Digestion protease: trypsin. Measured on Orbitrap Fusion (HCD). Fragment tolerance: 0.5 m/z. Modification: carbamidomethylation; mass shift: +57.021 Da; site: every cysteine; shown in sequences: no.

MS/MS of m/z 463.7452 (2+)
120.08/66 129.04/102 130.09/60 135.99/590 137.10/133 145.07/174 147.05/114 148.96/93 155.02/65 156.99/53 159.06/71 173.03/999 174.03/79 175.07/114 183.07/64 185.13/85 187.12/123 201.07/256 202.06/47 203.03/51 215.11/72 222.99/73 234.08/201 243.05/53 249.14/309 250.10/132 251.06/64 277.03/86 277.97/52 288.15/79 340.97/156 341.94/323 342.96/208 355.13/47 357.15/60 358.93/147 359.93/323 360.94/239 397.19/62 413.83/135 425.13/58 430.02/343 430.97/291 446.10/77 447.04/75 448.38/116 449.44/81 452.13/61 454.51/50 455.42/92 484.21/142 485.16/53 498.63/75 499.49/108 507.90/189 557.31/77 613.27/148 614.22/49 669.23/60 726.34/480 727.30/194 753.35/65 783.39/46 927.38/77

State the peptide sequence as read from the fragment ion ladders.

The 2+ precursor at m/z 463.7452 corresponds to a neutral mass of 925.476 Da.

The y series goes from the C-terminus, and its starting value is water plus a proton (19.018):
y1 147.05: +128.03 = K/Q
y2 234.08: +87.03 = S
y3 397.19: +163.11 = Y
y4 484.21: +87.02 = S
y5 613.27: +129.06 = E
y6 726.34: +113.07 = L/I
How far from the last y ion to MH+? 200.14 = possibly A + E, or L/I + S, or T + V (order not shown)

Sequence with mass gaps: [200.14 Da]LESYS(K/Q). Each L may be isoleucine.

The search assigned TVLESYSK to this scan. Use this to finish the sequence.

200.14: TV, 200.116 by calculation
Whole peptide: calculated 925.476 Da, measured 925.476.

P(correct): 99%
Marked peaks: a2 at 173.03 | Y immonium at 135.99 | y6 at 726.34 | b2 at 201.07 | y2 at 234.08 | y6 iso1 at 727.30 | y5 at 613.27 | y4 at 484.21 | y1 at 147.05 | y1-H2O at 129.04 | b2-H2O at 183.07 | y3 at 397.19 | b4-H2O at 425.13 | y4 iso1 at 485.16 | y5 iso1 at 614.22